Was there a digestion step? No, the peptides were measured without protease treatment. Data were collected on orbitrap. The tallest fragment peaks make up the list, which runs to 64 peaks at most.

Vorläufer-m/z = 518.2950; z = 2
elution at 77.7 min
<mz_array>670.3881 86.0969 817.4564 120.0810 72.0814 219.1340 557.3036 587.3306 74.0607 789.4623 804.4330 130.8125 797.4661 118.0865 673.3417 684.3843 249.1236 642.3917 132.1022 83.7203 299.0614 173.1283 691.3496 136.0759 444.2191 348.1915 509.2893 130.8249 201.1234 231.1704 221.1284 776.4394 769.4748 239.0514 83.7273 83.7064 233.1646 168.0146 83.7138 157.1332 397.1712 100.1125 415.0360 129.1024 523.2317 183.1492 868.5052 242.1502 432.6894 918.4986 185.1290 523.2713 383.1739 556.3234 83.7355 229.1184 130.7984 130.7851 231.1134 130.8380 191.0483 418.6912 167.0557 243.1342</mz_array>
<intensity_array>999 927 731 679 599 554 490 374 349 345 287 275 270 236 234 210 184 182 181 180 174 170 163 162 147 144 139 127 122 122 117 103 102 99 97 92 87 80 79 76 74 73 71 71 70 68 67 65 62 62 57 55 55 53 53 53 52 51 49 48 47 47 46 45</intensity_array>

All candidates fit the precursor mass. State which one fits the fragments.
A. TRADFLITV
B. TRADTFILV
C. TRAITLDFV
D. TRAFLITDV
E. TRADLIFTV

Select E (TRADLIFTV). Per candidate, the matched b and y ions number 5 for A, 4 for B, 2 for C, 2 for D and 7 for E.

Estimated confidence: very high, 99%
Ions assigned:
  72.0814 immonium V
  74.0607 a1
  86.0969 immonium L/I
  118.0865 y1
  120.0810 immonium F
  201.1234 y2-H2O
  219.1340 y2
  221.1284 int. FT-CO
  229.1184 int. DL
  231.1134 int. FT-H2O
  249.1236 int. FT
  348.1915 y3-H2O
  444.2191 b4
  509.2893 prec-H2O 2+
  557.3036 b5
  642.3917 a6
  670.3881 b6
  789.4623 a7
  817.4564 b7
  918.4986 b8